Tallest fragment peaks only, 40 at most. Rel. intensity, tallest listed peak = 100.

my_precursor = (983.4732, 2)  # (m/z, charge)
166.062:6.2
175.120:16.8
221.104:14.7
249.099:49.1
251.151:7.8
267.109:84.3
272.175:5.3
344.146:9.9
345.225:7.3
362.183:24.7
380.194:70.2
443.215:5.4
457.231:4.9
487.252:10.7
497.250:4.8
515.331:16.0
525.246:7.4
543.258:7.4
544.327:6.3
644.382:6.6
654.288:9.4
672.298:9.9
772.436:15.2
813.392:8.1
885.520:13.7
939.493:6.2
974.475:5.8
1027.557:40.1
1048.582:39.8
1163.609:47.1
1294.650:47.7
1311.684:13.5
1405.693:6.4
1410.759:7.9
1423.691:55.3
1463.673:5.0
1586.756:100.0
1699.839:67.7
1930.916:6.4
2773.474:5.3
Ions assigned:
| m/z | ion |
|---|---|
| 175.120 | y1 +R |
| 345.225 | y3 +GL |
| 515.331 | y5 +GI |
| 772.436 | y7 +QE |
| 885.520 | y8 +L |
| 1048.582 | y9 +Y |
| 1163.609 | y10 +D |
| 1294.650 | y11 +M |
| 1423.691 | y12 +E |
| 1586.756 | y13 +Y |
| 1699.839 | y14 +L |
| 267.109 | b2 +EH |
| 380.194 | b3 +L |
| 543.258 | b4 +Y |
| 672.298 | b5 +E |
| 1405.693 | y12-H2O |
| 249.099 | b2-H2O |
| 362.183 | b3-H2O |
| 525.246 | b4-H2O |
| 654.288 | b5-H2O |
| 974.475 | p-H2O^2 |
| 251.151 | int. HL |
Best match: EHLYEMDYLQEGIGLR
Posterior probability: 0.99
Could also be: n/a
Modifications: none
Formula: C87H132N22O28S
Precursor mass error: +0.8 ppm
Bond coverage: 11 of 15
Organism: Streptomyces rimosus
Observed mass: 1964.932 Da

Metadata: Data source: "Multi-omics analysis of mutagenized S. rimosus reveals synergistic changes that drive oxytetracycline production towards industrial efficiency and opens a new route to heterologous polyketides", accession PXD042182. This sample is of Streptomyces rimosus subsp. rimosus origin. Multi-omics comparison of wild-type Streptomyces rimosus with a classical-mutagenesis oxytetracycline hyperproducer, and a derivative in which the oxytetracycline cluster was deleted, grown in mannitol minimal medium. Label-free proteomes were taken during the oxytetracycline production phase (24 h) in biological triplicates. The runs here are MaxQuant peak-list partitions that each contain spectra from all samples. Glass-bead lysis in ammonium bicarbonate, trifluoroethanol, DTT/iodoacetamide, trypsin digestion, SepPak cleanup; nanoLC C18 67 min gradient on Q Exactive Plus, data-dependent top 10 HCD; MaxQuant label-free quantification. Experimental condition: material: cells. Cleaved with trypsin. Processing: isotope clusters collapsed and converted to charge 1; other peaks left as measured.